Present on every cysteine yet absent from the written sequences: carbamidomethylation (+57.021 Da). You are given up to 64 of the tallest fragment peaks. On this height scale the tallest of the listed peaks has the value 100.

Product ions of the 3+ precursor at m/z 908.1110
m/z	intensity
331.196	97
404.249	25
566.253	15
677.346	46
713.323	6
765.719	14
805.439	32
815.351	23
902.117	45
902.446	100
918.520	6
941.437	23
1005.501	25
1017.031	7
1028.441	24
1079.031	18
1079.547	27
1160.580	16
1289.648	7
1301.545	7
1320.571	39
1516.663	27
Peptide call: ALEDHFDISYELENQIKGTDKEK
Confidence: 0.90
Runners-up: nothing close
Calculated mass: 2721.3134 Da
Error: -0.8 ppm
Bonds covered: 9 of 22
Source protein: UTP--glucose-1-phosphate uridylyltransferase (galU, Q88GA4)
Location: 61-83
Organism: Pseudomonas putida
Fragment matches: 404.25 = y3, 566.25 = b5, 677.35 = y6, 713.32 = b6, 805.44 = y7, 902.12 = p-18(3+), 902.45 = p-17(3+), 918.52 = y8, 941.44 = b8, 1005.50 = y17(2+), 1079.03 = y18(2+), 1289.65 = y11, 1320.57 = b11

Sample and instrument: This one is from Pseudomonas putida KT2440. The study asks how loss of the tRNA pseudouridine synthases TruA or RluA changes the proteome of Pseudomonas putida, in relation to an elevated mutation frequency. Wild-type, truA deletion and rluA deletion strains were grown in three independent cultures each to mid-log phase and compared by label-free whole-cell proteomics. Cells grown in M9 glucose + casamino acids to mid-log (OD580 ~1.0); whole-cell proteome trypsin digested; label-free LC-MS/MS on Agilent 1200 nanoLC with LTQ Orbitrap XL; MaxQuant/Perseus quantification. Recorded for this sample: strain: PaW85 (KT2440 isogenic); material: whole cells; genotype: rluA deletion; medium: M9 glucose + casamino acids; time: mid-log phase. Digest: trypsin. The instrument in this experiment was LTQ Orbitrap XL.